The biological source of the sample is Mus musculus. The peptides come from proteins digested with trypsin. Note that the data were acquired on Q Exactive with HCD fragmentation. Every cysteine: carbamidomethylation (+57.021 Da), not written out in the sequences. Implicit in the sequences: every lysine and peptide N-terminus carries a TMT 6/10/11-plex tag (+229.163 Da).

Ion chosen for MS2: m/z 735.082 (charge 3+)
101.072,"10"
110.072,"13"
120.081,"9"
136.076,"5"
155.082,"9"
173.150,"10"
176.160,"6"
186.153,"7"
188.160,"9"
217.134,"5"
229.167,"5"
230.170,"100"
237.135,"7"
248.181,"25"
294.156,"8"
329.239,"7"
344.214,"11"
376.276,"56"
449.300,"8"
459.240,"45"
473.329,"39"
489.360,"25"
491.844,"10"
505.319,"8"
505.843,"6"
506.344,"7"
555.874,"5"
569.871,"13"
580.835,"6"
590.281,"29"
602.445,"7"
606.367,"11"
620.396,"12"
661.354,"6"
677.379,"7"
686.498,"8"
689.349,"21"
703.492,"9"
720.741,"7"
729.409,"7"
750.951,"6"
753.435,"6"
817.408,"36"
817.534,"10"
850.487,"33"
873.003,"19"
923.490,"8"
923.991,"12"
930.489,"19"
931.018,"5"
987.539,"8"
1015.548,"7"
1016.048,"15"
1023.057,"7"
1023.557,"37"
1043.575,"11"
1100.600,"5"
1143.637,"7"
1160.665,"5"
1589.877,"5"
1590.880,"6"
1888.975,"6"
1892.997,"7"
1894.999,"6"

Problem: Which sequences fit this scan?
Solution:
* NDMVQLLGPRPFTEK (99%)

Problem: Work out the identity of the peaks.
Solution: 101.072 -> immonium Q, 120.081 -> immonium F, 230.170 -> intact tag, 344.214 -> b1, 376.276 -> y1, 459.240 -> b2, 505.319 -> y2, 580.835 -> y8^2+, 590.281 -> b3, 606.367 -> y3, 661.354 -> a4, 677.379 -> b10^2+, 689.349 -> b4, 729.409 -> p-NH3^3+, 753.435 -> y4, 817.408 -> b5, 850.487 -> y5, 873.003 -> y13^2+, 930.489 -> b6, 1043.575 -> b7, 1100.600 -> b8, 1143.637 -> y8-NH3, 1160.665 -> y8

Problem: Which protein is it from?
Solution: Mitochondrial inner membrane m-AAA protease component AFG3L2 (Afg3l2, Q8JZQ2), residues 738 to 752.

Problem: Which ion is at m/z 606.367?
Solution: m/z 606.367 represents y3, namely the last 3 residues (TEK), charge 1+.

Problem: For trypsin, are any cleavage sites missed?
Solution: None.

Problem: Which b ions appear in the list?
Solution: b1, b2, b3, b4, b5, b6, b7, b8 and b10.